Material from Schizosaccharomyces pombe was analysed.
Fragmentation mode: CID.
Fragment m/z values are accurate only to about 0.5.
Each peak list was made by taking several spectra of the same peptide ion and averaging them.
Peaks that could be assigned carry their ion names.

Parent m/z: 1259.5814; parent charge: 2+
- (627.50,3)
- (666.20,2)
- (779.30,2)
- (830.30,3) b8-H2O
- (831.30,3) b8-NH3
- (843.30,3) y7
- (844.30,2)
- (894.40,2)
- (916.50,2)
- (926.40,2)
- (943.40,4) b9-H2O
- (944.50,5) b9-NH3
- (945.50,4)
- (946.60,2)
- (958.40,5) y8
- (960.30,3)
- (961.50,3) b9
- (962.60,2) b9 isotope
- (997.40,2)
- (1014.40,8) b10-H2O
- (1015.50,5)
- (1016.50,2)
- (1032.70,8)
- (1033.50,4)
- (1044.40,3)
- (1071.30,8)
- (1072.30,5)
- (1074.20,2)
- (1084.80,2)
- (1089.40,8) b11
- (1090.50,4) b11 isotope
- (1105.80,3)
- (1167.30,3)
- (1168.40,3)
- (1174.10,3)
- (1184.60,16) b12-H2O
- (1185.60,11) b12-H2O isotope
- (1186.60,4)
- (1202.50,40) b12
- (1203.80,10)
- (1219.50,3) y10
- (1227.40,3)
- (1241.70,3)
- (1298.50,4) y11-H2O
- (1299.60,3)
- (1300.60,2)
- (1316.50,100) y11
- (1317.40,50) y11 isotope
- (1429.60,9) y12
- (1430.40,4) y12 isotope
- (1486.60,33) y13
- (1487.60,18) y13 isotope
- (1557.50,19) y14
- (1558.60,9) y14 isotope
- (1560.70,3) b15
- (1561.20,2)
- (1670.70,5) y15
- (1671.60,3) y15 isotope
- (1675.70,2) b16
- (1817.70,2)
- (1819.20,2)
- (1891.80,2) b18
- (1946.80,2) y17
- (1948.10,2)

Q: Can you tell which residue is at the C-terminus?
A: It is arginine (R).

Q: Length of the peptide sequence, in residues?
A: Length: 23 residues.

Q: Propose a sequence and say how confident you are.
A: SAVNAEEFLAGLPNFDSEFASM[+15.9949]R [high]